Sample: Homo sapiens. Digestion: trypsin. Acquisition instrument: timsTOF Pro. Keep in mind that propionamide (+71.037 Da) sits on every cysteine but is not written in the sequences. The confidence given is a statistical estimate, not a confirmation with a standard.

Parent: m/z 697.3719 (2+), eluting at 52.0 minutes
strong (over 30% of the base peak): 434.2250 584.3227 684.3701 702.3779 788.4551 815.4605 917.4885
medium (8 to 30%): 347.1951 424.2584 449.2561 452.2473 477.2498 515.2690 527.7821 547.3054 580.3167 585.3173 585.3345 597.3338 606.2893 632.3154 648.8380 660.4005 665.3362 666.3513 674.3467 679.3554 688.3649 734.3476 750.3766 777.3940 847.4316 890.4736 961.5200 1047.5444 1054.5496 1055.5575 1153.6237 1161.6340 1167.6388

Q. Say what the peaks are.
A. [(347.1951, "y_3 +AEK"), (434.2250, "y_4 +S"), (547.3054, "y_5 +L"), (660.4005, "y_6 +L"), (788.4551, "y_7 +Q"), (917.4885, "y_8 +E"), (1054.5496, "y_9 +H"), (527.7821, "y_9++"), (1167.6388, "y_10 +L"), (584.3227, "y_10++"), (648.8380, "y_11++ +E"), (477.2498, "b_4"), (606.2893, "b_5 +E"), (734.3476, "b_6 +Q"), (847.4316, "b_7 +L"), (1047.5444, "b_9 +LS"), (515.2690, "b_9-H2O++"), (688.3649, "parent-H2O++"), (1055.5575, "y_9 isotope")]

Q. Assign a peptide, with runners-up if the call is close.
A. PELHEQLLSAEK (99%)

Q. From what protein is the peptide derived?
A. Plectin (PLEC, Q15149), residues 3557 to 3568.